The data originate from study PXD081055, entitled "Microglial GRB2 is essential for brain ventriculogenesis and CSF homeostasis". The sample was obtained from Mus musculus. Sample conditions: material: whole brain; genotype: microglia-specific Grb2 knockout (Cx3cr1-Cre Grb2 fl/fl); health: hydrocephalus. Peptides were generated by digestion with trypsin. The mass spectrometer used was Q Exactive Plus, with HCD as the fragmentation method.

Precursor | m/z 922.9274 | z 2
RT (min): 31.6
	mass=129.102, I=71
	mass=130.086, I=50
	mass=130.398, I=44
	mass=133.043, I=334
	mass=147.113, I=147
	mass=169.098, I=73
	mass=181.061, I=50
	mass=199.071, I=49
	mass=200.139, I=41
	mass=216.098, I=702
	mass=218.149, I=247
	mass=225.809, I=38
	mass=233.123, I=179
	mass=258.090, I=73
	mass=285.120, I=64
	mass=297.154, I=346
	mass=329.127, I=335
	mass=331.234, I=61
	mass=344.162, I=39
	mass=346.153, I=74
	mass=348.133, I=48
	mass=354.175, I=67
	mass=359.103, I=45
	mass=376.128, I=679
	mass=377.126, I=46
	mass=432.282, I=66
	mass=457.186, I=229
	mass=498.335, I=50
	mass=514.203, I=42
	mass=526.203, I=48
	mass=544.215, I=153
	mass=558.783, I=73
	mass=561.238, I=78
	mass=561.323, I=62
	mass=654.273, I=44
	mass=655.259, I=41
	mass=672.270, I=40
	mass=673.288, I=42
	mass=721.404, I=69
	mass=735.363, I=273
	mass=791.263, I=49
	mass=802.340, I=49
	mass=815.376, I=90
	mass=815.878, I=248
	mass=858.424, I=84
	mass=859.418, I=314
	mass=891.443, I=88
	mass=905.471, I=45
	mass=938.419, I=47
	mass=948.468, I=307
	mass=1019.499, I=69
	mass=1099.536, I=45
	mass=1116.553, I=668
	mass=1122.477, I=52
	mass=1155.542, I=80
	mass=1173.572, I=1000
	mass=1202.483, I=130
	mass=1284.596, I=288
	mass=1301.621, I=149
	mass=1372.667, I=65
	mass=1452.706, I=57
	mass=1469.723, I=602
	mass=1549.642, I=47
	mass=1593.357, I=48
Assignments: 129.102 (y1-H2O) | 130.086 (y1-NH3) | 133.043 (imm. C(cam)) | 147.113 (y1) | 169.098 (int(PA)) | 199.071 (b2-NH3) | 200.139 (y2-H2O) | 216.098 (b2) | 218.149 (y2) | 258.090 (int(C(+57.02)P)) | 297.154 (int(PAQ)) | 329.127 (int(C(+57.02)PA)) | 331.234 (y3) | 348.133 (a3) | 354.175 (int(PAQG)) | 359.103 (b3-NH3) | 376.128 (b3) | 432.282 (y4) | 457.186 (int(QC(+57.02)PA)) | 526.203 (b5-H2O) | 544.215 (b5) | 558.783 (y11(2+)) | 561.323 (y5) | 672.270 (b6) | 735.363 (y15(2+)) | 815.376 (y16(2+)) | 891.443 (y8) | 948.468 (y9) | 1019.499 (y10) | 1099.536 (y11-NH3) | 1116.553 (y11) | 1173.572 (y12) | 1284.596 (y13-NH3) | 1301.621 (y13) | 1372.667 (y14) | 1452.706 (y15-NH3) | 1469.723 (y15)
Likeliest peptide: SQC(+57.02)PAQGPAGSNEETIAK
How sure: very high
Formula: C74H121N23O30S; Monoisotopic mass: 1843.8370 Da; Mass error: +1.7 ppm; Explained intensity: 79%; Backbone bonds with an ion: 14 of 17; Source protein: NAC-alpha domain-containing protein 1 (Nacad, Q5SWP3); Observed mass: 1843.840 Da